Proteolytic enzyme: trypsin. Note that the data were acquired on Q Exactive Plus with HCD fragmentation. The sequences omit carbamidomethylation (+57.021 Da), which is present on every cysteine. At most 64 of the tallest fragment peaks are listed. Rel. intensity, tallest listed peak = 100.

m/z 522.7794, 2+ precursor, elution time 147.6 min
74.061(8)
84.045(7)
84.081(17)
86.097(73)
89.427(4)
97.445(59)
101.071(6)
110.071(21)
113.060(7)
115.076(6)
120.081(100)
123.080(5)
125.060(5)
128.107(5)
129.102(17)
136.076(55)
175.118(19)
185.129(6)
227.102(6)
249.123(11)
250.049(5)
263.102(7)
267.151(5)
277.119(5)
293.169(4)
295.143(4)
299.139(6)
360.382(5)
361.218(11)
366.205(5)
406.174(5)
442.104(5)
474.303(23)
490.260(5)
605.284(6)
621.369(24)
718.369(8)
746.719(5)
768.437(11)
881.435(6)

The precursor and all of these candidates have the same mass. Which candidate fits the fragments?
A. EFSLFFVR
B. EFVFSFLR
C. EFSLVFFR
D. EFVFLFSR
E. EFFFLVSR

(E)
Matched b and y ions per candidate: 3 for A, 3 for B, 3 for C, 3 for D and 6 for E.

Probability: 0.99
Peak labels: 84.045 E-H2O immonium | 86.097 L/I immonium | 120.081 F immonium | 175.118 y(1) | 249.123 a(2) | 277.119 b(2) | 295.143 FF internal | 361.218 y(3) | 406.174 b(3)-H2O | 474.303 y(4) | 621.369 y(5) | 768.437 y(6)